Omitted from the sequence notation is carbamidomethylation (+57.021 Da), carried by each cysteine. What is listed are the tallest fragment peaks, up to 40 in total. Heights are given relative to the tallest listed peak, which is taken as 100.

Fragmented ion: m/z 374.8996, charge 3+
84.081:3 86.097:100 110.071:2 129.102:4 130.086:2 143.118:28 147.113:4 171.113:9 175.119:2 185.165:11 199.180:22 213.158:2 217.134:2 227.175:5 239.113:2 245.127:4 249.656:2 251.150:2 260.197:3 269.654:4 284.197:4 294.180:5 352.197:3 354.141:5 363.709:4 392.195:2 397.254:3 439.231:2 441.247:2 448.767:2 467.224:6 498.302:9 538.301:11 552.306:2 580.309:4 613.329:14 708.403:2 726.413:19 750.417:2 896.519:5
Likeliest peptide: ILGLLDTHLK - 0.99
PTMs: none
Monoisotopic mass: 1121.6808 Da
Intensity explained: 83%
Backbone bonds with an ion: 8 of 9
Protein: Elongation factor 1-gamma (Eef1g, Q9D8N0)
Position in protein: 138-147
Taxon: Mus musculus
Fragment ions: 147.113 (y1) | 260.197 (y2) | 397.254 (y3) | 498.302 (y4) | 249.656 (y4²⁺) | 613.329 (y5) | 726.413 (y6) | 363.709 (y6²⁺) | 896.519 (y8) | 448.767 (y8²⁺) | 227.175 (b2) | 284.197 (b3) | 129.102 (y1-H2O) | 130.086 (y1-NH3) | 708.403 (y6-H2O) | 199.180 (a2) | 143.118 (int LG-CO) | 171.113 (int LG) | 239.113 (int TH) | 251.150 (int HL) | 352.197 (int THL) | 354.141 (int DTH) | 467.224 (int LDTH) | 84.081 (imm. K-NH3) | 86.097 (imm. L/I) | 110.071 (imm. H)

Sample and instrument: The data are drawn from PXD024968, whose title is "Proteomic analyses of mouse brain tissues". The material is from Mus musculus. The protease here was trypsin. Fragmentation by HCD; spectra measured on Q Exactive HF.